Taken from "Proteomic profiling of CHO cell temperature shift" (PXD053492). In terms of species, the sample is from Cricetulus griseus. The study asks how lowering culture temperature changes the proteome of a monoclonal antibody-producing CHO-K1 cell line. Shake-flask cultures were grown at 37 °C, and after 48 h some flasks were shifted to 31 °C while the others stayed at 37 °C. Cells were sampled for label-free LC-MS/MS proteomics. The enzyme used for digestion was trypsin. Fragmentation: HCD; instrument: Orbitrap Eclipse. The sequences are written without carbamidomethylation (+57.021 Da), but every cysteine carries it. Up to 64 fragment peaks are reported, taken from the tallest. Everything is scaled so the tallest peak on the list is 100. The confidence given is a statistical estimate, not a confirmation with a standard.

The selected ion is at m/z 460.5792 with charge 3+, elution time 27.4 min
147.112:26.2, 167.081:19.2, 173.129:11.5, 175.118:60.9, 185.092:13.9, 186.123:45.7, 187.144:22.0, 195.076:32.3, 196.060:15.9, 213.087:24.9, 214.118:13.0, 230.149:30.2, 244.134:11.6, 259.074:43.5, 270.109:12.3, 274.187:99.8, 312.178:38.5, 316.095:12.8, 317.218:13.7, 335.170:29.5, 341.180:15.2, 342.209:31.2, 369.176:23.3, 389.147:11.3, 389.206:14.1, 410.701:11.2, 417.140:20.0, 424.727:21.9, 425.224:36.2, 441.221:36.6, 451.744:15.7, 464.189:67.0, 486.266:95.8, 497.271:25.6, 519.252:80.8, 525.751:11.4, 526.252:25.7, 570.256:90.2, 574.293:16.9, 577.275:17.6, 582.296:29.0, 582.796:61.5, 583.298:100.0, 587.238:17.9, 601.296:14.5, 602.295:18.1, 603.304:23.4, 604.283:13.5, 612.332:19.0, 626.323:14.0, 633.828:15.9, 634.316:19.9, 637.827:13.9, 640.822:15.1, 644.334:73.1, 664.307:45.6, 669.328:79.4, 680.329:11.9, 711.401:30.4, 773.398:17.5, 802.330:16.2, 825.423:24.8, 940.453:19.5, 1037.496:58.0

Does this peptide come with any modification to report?
No, none to report.

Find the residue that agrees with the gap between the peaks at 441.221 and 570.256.
The gap is 129.035, which matches glutamate (E), residue mass 129.043.

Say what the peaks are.
y1 175.12, y2 312.18, y3 441.22, y4 570.26, y5 669.33, y5++ 335.17, y7 825.42, y8 940.45, y9 1037.50, y9++ 519.25, y10++ 583.30, y11++ 633.83, b6 612.33, b7 711.40, b11++ 603.30, y10-H2O++ 574.29, a2 187.14, int PDG 270.11, int KPD 341.18, int PDGV 369.18

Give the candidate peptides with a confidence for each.
ITKPDGVVEEHR
Confidence in the match: secure, 99%
Probably mixed in: DDREAQSICER/3 at m/z 460.20, with y3 464.19, y4 577.28, b5 587.24, y5 664.31, b7 802.33